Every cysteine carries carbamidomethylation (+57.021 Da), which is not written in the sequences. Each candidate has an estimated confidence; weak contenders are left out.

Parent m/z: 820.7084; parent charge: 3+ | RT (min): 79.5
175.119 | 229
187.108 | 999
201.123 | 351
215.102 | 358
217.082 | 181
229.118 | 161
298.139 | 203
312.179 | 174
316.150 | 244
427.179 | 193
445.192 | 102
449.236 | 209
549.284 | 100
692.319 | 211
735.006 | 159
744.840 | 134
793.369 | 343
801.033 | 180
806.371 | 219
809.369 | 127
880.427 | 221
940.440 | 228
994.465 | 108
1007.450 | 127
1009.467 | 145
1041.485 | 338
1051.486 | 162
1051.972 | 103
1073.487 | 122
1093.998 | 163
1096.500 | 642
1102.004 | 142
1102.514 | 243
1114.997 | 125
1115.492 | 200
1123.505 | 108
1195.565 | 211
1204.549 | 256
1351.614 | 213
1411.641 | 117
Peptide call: [Carbamyl]-DVTNNQEKHFYTFTNEHHR (99%)
PTMs: carbamylation on the N-terminus
Elemental formula: C106H150N34O35
Precursor error: +1.3 ppm
Bond coverage: 13 of 18
Protein match: Exosome complex exonuclease RRP44 (DIS3, Q9Y2L1)
Neutral mass: 2459.103 Da
Residues the ladder does not order: D1-V2, N5-K8, N15-E16
Peak labels:
- 175.119: y1
- 312.179: y2
- 449.236: y3
- 692.319: y5
- 735.006: y17^3
- 744.840: y11^2
- 793.369: y6
- 940.440: y7
- 994.465: y15^2
- 1041.485: y8
- 1051.486: y16^2
- 1102.004: y17^2
- 1102.514: y17^2 isotope
- 1204.549: y9
- 1351.614: y10

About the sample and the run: Taxon: Homo sapiens. Experimental condition: strain: LoVo. Protease used: trypsin. Spectra were acquired by HCD fragmentation.